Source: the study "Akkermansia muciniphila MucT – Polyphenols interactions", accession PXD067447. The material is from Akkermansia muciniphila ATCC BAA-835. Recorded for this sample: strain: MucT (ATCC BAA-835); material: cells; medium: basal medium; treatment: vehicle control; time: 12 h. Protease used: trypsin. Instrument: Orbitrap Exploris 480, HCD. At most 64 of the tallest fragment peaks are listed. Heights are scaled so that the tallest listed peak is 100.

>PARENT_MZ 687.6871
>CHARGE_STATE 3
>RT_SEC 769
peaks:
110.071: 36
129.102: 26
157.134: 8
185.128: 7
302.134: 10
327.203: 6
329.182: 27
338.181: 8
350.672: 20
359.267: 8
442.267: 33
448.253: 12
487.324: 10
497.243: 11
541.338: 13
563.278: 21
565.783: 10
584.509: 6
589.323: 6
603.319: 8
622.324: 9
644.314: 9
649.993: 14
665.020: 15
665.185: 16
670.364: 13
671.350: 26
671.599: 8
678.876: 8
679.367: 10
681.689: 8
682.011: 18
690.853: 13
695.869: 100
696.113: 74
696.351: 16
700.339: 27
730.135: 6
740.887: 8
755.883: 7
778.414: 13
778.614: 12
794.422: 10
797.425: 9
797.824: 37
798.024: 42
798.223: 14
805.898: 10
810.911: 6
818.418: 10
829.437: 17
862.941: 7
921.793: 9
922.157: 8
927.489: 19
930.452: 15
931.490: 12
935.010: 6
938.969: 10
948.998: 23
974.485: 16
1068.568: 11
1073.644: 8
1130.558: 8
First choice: IAH(+15.99)LTEHLSTNKHDVSSR, 0.90
Elemental formula: C86H141N29O30
Mass error: -0.2 ppm
Bond coverage: 10 of 17
Source protein: Small ribosomal subunit protein uS15 (rpsO, B2UNB0)
Residues: 31-48
Protein's organism: Akkermansia muciniphila
Precursor neutral mass: 2060.039 Da
Fragment annotation: imm H (110.071) | a2 (157.134) | b2 (185.128) | internal-DVS (302.134) | b3 (338.181) | y6++ (350.672) | y4 (448.253) | y5 (563.278) | y10++ (565.783) | y11++ (622.324) | y17+++ (649.993) | prec-H2O+++ (681.689) | prec-NH3+++ (682.011) | y12++ (690.853) | y6 (700.339) | b13-H2O++ (740.887) | y14++ (805.898) | b7 (818.418) | y16-NH3++ (930.452) | b8 (931.490) | y16++ (938.969) | y17++ (974.485) | y10 (1130.558)